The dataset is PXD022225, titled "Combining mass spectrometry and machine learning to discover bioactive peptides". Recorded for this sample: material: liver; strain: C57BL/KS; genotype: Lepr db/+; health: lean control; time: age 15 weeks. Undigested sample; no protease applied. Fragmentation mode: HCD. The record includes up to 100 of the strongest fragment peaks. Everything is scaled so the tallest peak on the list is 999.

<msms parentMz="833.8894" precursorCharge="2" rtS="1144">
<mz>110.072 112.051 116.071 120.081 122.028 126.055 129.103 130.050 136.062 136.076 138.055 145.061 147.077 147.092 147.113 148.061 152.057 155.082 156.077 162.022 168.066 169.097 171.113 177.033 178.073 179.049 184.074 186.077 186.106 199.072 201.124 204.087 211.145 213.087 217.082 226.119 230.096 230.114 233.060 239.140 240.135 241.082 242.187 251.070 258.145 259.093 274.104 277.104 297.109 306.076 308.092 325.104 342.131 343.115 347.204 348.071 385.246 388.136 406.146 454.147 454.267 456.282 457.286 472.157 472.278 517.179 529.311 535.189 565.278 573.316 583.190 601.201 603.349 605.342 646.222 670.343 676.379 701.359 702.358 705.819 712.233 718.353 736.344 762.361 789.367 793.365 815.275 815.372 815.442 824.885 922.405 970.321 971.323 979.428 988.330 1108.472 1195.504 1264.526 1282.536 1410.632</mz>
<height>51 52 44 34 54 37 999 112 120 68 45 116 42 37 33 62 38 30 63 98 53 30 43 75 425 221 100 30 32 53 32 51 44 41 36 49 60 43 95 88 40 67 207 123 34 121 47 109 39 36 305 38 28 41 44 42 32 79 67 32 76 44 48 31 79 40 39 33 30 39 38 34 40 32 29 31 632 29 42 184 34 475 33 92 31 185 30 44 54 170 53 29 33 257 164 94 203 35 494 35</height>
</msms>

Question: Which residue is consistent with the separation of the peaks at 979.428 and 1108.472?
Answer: Subtraction gives 129.044, which matches the residue mass of glutamate (E) (129.043).

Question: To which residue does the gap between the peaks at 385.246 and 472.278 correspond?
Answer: The interval measures 87.032 and matches serine (S), residue mass 87.032.

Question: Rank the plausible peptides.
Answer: [Acetyl]-TLKSSEGEGGNSMRTA, 99%

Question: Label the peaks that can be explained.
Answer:
1282.536,y13+
979.428,y10+
1195.504,y12+
793.365,y8+
705.819,y14++
824.885,parent-H2O++
1108.472,y11+
762.361,y15++
239.140,b2-H2O+
472.278,b4+
454.267,b4-H2O+
922.405,y9+
274.104,internal-SEG
347.204,y3+
116.071,a1+
1410.632,y14+
1264.526,y13-H2O+
736.344,y7+
385.246,b3+
670.343,b6-H2O+
789.367,b15++
565.278,y5+

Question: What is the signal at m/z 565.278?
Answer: You are looking at y5+ at m/z 565.278, which corresponds to the last 5 residues (SMRTA), charge 1+.